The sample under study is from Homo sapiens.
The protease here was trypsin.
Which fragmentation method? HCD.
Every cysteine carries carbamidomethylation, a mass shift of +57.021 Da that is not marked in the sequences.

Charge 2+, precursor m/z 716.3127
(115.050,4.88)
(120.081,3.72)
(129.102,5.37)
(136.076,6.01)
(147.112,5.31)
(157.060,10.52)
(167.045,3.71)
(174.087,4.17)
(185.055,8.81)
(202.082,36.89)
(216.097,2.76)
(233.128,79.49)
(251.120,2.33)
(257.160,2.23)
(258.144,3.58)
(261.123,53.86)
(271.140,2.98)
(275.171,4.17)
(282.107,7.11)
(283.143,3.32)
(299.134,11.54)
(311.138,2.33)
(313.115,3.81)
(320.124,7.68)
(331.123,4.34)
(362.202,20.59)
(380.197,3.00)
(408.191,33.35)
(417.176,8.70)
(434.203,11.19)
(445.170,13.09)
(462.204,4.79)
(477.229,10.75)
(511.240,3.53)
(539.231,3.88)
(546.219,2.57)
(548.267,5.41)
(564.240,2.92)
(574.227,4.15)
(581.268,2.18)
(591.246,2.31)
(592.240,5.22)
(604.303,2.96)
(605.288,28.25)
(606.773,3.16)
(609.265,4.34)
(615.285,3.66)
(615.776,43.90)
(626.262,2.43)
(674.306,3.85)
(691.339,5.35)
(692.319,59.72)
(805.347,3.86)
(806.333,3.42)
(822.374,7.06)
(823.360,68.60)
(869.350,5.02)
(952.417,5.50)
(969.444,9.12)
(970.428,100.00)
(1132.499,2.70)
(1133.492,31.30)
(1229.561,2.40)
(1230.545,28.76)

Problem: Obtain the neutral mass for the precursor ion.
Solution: Mass (neutral) 1430.611 Da, computed as (m/z − 1.00728) × 2.

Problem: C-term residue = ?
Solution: Lysine [K].

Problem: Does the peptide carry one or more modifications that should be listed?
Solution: Affirmative: deamidation on N10.

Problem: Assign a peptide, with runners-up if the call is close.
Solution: SNPYFMSGAN(deam)SQK
Probability: 0.99

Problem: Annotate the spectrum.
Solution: {"120.081": "Imm-F", "129.102": "y1-H2O", "136.076": "Imm-Y", "147.112": "y1", "174.087": "a2", "185.055": "b2-NH3", "202.082": "b2", "216.097": "int. SQ", "233.128": "int. PY-CO", "257.160": "y2-H2O", "258.144": "y2-NH3", "261.123": "int. PY", "271.140": "a3", "275.171": "y2", "282.107": "b3-NH3", "283.143": "int. YF-CO", "299.134": "b3", "311.138": "int. YF", "313.115": "int. N(deam)SQ-H2O", "331.123": "int. N(deam)SQ", "362.202": "y3", "408.191": "int. PYF", "445.170": "b4-NH3", "477.229": "y4", "539.231": "int. PYFM", "548.267": "y5", "581.268": "a5", "592.240": "b5-NH3", "605.288": "y6", "606.773": "y11-H2O++", "609.265": "b5", "615.776": "y11++", "626.262": "int. PYFMS", "674.306": "y7-H2O", "692.319": "y7", "805.347": "y8-H2O", "806.333": "y8-NH3", "823.360": "y8", "952.417": "y9-H2O", "970.428": "y9", "1133.492": "y10", "1230.545": "y11"}

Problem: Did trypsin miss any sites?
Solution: Missed cleavages: none.

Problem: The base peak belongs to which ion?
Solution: Assignment for m/z 970.428: y9, i.e. the last 9 residues (FMSGANSQK), charge 1+.

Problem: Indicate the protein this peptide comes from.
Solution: Solute carrier family 15 member 1 (SLC15A1, P46059), residues 694 to 706.